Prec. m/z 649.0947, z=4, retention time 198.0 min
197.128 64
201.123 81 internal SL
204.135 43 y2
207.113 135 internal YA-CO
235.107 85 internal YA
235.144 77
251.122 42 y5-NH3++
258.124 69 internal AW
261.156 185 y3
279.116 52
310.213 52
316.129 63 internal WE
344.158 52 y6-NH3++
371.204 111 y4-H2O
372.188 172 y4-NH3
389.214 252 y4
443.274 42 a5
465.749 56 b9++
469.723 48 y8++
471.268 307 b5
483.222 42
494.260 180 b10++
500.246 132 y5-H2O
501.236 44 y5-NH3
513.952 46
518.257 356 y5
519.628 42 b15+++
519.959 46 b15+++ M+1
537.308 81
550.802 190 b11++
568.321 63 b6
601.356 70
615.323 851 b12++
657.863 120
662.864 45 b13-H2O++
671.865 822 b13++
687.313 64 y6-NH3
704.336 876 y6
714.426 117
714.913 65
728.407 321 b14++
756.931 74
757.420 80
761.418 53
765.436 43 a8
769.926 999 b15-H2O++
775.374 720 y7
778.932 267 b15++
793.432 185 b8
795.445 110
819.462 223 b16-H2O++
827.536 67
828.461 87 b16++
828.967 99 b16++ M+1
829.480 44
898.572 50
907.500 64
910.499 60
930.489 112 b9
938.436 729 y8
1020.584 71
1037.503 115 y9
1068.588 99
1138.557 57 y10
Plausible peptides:
1. GRGSLPPQHGLELLTVYAWEQGGK (confidence 0.99)
Protein's organism: Homo sapiens
Order not shown by the fragments: G1-L5, P7-Q8, G23-K24

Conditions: This sample is of Homo sapiens origin. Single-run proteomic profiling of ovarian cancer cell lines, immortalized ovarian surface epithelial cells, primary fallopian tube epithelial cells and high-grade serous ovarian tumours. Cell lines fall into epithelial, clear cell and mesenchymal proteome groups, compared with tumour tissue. Sample details: material: high-grade serous ovarian tumour tissue; clinical group: high-grade serous ovarian cancer. The proteins had been digested by trypsin. Fragmentation was done with HCD.